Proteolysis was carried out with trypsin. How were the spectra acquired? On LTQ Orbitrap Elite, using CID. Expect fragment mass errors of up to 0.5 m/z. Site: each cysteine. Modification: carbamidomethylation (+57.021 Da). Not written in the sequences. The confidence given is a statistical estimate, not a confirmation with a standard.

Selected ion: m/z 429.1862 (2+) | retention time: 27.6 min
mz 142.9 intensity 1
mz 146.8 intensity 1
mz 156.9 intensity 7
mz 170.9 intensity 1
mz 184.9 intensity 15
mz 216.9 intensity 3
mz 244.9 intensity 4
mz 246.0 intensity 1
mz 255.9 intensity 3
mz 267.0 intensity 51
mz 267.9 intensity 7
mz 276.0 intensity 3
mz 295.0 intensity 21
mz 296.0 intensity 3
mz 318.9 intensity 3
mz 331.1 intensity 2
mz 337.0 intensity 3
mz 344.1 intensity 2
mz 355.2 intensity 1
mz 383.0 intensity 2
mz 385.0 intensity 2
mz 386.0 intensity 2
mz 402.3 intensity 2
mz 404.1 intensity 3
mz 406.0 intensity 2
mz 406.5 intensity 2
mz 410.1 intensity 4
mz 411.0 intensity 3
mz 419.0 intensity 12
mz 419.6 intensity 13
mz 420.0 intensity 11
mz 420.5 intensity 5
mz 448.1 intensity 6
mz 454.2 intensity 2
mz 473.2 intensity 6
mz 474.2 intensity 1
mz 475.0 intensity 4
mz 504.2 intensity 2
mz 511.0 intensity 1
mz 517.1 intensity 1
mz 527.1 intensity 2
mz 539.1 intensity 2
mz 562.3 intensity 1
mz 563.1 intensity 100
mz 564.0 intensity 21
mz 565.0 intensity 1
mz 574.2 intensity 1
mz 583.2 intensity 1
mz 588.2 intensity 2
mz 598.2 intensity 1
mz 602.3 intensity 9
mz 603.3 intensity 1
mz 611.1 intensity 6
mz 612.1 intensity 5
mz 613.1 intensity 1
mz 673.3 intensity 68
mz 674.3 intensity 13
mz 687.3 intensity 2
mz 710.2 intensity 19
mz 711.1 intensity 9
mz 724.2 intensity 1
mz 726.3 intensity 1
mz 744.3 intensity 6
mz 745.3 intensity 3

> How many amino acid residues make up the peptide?
7 residues in total.

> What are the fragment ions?
y4 448.1
y5 +D 563.1
y6 +F 710.2
b2 +FF 295.0
b3 +D 410.1
y2-NH3 244.9
a2 267.0
y5 13C 564.0

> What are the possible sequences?
FFDEGDK (fairly high)